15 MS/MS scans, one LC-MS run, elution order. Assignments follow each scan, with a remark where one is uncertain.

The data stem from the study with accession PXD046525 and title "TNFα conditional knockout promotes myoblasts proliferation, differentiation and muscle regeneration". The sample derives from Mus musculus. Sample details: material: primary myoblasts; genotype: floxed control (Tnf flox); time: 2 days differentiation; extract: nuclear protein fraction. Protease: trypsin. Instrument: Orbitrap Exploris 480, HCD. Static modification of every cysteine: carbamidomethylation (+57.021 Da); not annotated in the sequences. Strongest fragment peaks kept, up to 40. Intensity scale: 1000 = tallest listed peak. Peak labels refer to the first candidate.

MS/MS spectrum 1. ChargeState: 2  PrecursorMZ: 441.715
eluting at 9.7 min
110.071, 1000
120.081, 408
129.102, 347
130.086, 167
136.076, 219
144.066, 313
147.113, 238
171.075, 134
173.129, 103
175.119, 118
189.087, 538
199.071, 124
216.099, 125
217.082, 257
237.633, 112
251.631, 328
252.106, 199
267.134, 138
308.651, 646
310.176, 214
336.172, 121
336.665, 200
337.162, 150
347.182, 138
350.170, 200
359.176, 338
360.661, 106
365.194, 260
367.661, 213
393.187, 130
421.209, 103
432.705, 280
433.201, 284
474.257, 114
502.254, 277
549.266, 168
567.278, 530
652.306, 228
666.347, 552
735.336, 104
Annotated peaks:
147.11,y1 +K
310.18,y2 +Y
567.28,y4 +EQ
666.35,y5 +V
217.08,b2 +DT
129.10,y1-H2O
130.09,y1-NH3
421.21,y3-NH3
549.27,y4-H2O
199.07,b2-H2O
189.09,a2
432.71,precursor-H2O++
433.20,precursor-NH3++
136.08,imm Y
Possible identities:
* DTVEQYK (confidence 98%)
Modified residues: none
Calculated monoisotopic mass: 881.4131 Da
Share of listed intensity explained: 39%

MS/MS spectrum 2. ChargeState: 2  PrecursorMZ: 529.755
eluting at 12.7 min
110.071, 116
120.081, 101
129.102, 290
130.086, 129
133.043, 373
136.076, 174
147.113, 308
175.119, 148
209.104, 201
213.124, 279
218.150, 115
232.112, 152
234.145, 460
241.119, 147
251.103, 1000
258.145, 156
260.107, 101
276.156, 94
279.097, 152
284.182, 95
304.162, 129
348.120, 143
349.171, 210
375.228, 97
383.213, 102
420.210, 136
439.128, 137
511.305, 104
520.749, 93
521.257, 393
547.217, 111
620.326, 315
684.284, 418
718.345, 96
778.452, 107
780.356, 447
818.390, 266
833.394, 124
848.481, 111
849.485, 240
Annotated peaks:
147.11,y1 +K
276.16,y2 +E
375.23,y3 +V
684.28,b6
129.10,y1-H2O
130.09,y1-NH3
258.15,y2-H2O
520.75,precursor-H2O++
Possible identities:
* [-17.0265]-QSEQLDVEK (confidence 90%)
Modified residues: cyclisation to pyroglutamate on the N-terminus
Calculated monoisotopic mass: 1057.4928 Da
Share of listed intensity explained: 19%

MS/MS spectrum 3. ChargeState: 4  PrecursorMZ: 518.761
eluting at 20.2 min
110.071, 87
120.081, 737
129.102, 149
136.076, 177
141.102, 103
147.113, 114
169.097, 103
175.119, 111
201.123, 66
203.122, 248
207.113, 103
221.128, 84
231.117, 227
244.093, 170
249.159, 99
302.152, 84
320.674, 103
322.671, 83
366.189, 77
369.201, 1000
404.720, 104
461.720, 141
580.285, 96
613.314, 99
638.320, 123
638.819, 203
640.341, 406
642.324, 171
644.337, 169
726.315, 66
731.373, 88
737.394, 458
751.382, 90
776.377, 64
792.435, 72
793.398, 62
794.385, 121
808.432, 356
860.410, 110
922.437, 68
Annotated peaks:
175.12,y1 +R
644.34,y5
322.67,y5++
731.37,y6 +S
366.19,y6++
860.41,y7 +E
580.29,y14+++
613.31,y15+++ +V
642.32,y16+++ +S
207.11,a2
110.07,imm H
120.08,imm F
136.08,imm Y
Possible identities:
* FSVTHHYLVQESPDKER (confidence 90%)
Modified residues: none
Calculated monoisotopic mass: 2071.0123 Da
Share of listed intensity explained: 30%

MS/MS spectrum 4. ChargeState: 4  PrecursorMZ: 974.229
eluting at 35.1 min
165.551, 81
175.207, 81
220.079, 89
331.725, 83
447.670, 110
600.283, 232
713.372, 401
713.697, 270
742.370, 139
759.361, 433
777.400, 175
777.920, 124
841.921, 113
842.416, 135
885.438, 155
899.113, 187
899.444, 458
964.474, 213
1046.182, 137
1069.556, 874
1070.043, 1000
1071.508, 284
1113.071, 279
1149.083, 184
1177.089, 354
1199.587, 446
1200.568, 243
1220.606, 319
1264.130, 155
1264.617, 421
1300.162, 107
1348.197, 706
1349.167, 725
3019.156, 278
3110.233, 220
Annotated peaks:
777.40,y16++
841.92,y17++ +E
885.44,y18++ +S
964.47,y20++ +SA
1069.56,y22++ +PL
713.37,y22+++
1113.07,y23++ +S
742.37,y23+++
1177.09,y25++ +GA
1220.61,y26++ +S
1264.13,y27++ +S
899.11,y29+++ +PA
759.36,b7
1071.51,b10 +PSQ
1199.59,b11 +Q
600.28,b11++
842.42,y17++ M+1
899.44,y29+++ M+1
Possible identities:
* KANSTQEPSQQPASSGASPLSASEGPESPGSSRPSVAGLR (confidence 90%)
Modified residues: none
Calculated monoisotopic mass: 3892.8787 Da
Share of listed intensity explained: 52%

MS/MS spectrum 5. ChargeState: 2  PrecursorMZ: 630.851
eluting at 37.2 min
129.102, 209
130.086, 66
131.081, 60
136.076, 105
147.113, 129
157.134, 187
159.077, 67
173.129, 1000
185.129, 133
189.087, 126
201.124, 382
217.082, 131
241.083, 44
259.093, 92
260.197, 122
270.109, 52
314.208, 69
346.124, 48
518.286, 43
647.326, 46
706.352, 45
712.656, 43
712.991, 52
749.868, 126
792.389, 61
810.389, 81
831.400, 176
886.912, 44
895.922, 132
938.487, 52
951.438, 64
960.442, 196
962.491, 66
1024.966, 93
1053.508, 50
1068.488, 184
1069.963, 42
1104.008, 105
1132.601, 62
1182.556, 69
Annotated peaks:
792.39,y6
962.49,y8 +AV
1132.60,y10 +GI
136.08,imm Y
Possible identities:
* KGIAVDYLPER (confidence 90%)
Modified residues: none
Calculated monoisotopic mass: 1259.6874 Da
Share of listed intensity explained: 6%
Probably co-isolated: SLIASEEEYSTKEDKYEEEIK, charge 4, m/z 630.80; its peaks: y1 147.11, b2 201.12, y2 260.20, b3 314.21, y5 647.33, y6 810.39, y7 938.49, y8 1053.51, y9 1182.56

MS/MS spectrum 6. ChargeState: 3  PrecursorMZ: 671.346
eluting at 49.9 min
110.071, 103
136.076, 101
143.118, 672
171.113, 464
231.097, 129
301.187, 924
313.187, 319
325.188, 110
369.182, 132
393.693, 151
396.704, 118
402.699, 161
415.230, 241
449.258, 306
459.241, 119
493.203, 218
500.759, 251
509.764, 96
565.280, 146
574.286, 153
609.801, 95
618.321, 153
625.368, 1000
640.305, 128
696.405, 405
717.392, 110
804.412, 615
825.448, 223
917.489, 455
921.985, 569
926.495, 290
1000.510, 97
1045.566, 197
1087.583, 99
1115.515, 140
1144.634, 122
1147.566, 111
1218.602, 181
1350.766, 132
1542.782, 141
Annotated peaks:
618.32,y5
717.39,y6 +V
804.41,y7 +S
1045.57,y9 +QL
1144.63,y10 +V
640.31,b6
369.18,b7++ +P
Possible identities:
* GNKEPNPMVQLSVQDVTR (confidence 90%)
Modified residues: none
Calculated monoisotopic mass: 2011.0157 Da
Share of listed intensity explained: 14%

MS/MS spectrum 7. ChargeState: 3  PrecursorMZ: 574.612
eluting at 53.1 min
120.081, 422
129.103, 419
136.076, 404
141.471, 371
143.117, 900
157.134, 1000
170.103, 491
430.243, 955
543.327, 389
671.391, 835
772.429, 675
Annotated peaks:
430.24,y4
543.33,y5 +L
671.39,y6 +Q
772.43,y7 +T
157.13,a2
Possible identities:
* AISCLNCMTQLSPAR (confidence 90%)
Modified residues: only the fixed ones
Calculated monoisotopic mass: 1720.8059 Da
Share of listed intensity explained: 56%

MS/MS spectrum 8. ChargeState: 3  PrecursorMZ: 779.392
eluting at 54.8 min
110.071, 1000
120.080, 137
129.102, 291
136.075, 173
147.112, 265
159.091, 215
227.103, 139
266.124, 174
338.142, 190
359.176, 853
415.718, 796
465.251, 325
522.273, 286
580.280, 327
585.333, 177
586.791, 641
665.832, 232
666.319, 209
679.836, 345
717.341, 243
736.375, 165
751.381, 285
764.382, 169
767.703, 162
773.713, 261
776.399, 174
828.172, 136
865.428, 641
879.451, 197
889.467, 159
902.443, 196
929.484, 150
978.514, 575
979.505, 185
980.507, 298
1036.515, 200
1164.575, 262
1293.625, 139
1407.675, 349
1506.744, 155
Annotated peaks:
147.11,y1 +K
764.38,y7
865.43,y8 +T
978.51,y9 +I
1164.58,y10 +W
1293.63,y11 +E
1407.68,y12 +N
1506.74,y13 +V
266.12,b2 +HQ
580.28,b5 +SNI
717.34,b6 +H
359.18,b6++
415.72,b7++ +L
929.48,b8 +V
465.25,b8++
522.27,b9++ +N
586.79,b10++ +E
679.84,b11++ +W
736.38,b12++ +I
129.10,y1-H2O
773.71,precursor-NH3+++
110.07,imm H
159.09,imm W
Possible identities:
* HQSNIHLVNEWITNDISSTK (confidence 99%)
Modified residues: none
Calculated monoisotopic mass: 2335.1557 Da
Share of listed intensity explained: 73%

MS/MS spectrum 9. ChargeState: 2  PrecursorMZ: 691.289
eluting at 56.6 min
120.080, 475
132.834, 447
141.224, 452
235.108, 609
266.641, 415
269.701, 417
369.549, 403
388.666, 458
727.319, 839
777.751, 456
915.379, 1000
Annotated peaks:
727.32,y5
915.38,y7 +GM
235.11,a2
120.08,imm F
Possible identities:
* DFGFGMTCQYR (confidence 60%)

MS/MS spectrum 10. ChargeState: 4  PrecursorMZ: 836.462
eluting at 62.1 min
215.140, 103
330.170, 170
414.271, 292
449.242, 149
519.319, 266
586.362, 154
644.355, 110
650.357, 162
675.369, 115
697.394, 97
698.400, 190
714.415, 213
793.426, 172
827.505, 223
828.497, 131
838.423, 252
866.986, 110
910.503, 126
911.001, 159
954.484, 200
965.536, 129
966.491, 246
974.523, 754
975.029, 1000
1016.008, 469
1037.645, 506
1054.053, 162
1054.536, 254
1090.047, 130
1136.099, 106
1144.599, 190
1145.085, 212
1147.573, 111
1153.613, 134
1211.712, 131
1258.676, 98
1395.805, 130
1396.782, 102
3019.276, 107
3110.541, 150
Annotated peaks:
414.27,y4
586.36,y6 +TA
714.42,y7 +Q
827.51,y8 +L
1037.65,y10 +PL
519.32,y10++
1211.71,y12 +SS
1395.81,y14 +PS
698.40,y14++
793.43,b8
697.39,b13++
866.99,b16++ +LPE
910.50,b17++ +S
974.52,b18++ +Q
1153.61,b22++
1258.68,b24++ +PL
965.54,b18-H2O++
1144.60,b22-H2O++
1145.09,b22-NH3++
911.00,b17++ M+1
975.03,b18++ M+1
Possible identities:
* LSAEAAHLPHLRPLPESQPSSSPLLQTAPGIK (confidence 90%)
Modified residues: none
Calculated monoisotopic mass: 3341.8096 Da
Share of listed intensity explained: 62%

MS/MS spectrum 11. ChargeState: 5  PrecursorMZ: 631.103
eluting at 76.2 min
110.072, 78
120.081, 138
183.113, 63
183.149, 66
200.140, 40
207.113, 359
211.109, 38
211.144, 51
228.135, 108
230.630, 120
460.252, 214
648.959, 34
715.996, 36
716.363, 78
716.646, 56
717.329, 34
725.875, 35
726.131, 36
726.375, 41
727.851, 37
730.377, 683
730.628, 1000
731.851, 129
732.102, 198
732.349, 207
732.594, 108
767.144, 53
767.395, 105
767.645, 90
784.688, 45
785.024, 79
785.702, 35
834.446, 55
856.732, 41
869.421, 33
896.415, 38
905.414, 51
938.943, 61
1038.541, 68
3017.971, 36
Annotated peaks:
460.25,y4
230.63,y4++
834.45,y8
1038.54,y10 +GF
938.94,y19++
905.41,y26+++
228.14,b2 +IN
211.11,b2-NH3
200.14,a2
110.07,imm H
120.08,imm F
Possible identities:
* INPLFGHLDMHSGGQSGPMHGFGFGLPTSR (confidence 60%)

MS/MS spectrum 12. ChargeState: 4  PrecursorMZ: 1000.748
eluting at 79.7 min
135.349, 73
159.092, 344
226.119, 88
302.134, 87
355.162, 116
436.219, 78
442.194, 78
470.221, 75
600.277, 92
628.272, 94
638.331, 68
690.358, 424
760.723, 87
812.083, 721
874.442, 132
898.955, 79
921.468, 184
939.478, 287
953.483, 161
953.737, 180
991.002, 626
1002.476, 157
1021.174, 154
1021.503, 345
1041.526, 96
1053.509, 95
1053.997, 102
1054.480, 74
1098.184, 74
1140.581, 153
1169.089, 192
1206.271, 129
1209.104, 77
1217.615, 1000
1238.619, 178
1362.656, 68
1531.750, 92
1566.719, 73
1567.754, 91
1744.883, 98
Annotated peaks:
690.36,y6
898.96,y16++
991.00,y18++ +PS
1041.53,y19++ +T
1140.58,y21++ +PT
760.72,y21+++
1169.09,y22++ +G
1217.62,y23++ +P
812.08,y23+++
1021.17,y28+++
302.13,b3 +TEA
470.22,b5 +PA
939.48,b10
1566.72,b15
1209.10,y23-NH3++
921.47,b10-H2O
1362.66,b14-H2O
226.12,int. PQ
355.16,int. PQE
442.19,int. PQES
628.27,int. PQESW
159.09,imm W
1021.50,y28+++ M+1
Possible identities:
* TEAPAPASTIPQESWPGPTTPSPTSRPPWAVDPAFAER (confidence 90%)
Modified residues: none
Calculated monoisotopic mass: 3998.9439 Da
Share of listed intensity explained: 74%

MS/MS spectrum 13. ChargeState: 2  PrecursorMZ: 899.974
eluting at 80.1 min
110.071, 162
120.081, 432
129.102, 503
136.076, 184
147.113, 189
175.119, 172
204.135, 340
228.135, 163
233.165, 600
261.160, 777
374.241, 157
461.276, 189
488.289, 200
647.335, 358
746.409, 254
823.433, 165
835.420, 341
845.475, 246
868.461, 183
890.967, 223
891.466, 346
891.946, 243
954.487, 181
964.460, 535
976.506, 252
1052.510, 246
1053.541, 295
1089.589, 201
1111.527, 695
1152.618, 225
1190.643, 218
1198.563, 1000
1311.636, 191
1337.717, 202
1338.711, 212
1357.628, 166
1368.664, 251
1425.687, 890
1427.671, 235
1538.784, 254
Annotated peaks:
147.11,y1 +K
204.14,y2 +G
374.24,y4 +GL
461.28,y5 +S
647.34,y7 +GE
746.41,y8 +V
845.48,y9 +V
976.51,y10 +M
1089.59,y11 +L
1190.64,y12 +T
1337.72,y13 +F
823.43,b7
954.49,b8 +M
1053.54,b9 +V
1152.62,b10 +V
1425.69,b13 +GES
129.10,y1-H2O
890.97,precursor-H2O++
891.47,precursor-NH3++
228.14,int. GLG
120.08,imm F
1338.71,y13 M+1
Possible identities:
* KGFEFTLMVVGESGLGK (confidence 99%)
Modified residues: none
Calculated monoisotopic mass: 1797.9335 Da
Share of listed intensity explained: 49%

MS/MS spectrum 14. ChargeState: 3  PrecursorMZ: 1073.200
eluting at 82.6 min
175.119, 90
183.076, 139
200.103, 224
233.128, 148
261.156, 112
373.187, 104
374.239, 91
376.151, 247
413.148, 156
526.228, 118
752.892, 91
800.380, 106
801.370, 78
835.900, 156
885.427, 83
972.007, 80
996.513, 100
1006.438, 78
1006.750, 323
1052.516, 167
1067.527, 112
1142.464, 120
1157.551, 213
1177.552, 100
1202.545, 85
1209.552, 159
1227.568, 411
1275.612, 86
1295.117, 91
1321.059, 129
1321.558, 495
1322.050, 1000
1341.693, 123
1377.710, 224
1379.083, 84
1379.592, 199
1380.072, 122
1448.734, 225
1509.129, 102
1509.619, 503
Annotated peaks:
261.16,y2 +NK
374.24,y3 +I
1377.71,y12
1448.73,y13 +A
1227.57,b10
800.38,b13++ +PFQ
835.90,b14++ +A
885.43,b15++ +V
1209.55,b10-H2O
1067.53,precursor-NH3+++
373.19,int. PFQ
Possible identities:
* VDDEDKQHFIPFQAVAGENDFLQTVINK (confidence 90%)
Modified residues: none
Calculated monoisotopic mass: 3216.5728 Da
Share of listed intensity explained: 25%

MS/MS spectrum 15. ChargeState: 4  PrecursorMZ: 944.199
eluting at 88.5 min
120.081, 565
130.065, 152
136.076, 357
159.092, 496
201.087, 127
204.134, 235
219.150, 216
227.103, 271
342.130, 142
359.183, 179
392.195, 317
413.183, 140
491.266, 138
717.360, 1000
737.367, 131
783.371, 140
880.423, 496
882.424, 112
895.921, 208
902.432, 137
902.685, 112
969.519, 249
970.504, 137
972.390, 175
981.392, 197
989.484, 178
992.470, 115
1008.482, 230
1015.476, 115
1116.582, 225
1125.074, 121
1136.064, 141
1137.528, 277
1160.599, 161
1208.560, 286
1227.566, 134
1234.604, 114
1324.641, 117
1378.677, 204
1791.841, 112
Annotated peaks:
204.13,y2 +GK
392.20,y4 +GM
491.27,y5 +V
717.36,y7 +PE
359.18,y7++
880.42,y8 +Y
1008.48,y9 +Q
1137.53,y10 +E
1208.56,y11 +A
1378.68,y13 +GL
895.92,y16++ +PEW
969.52,b9
1116.58,b10 +F
992.47,b17++
219.15,a2
201.09,int. AE
227.10,int. PE
413.18,int. WPE
120.08,imm F
136.08,imm Y
159.09,imm W
Possible identities:
* FVQSGSHLLFSAESFCWPEWGLAEQYPEVGMGK (confidence 90%)
Modified residues: only the fixed ones
Calculated monoisotopic mass: 3772.7330 Da
Share of listed intensity explained: 71%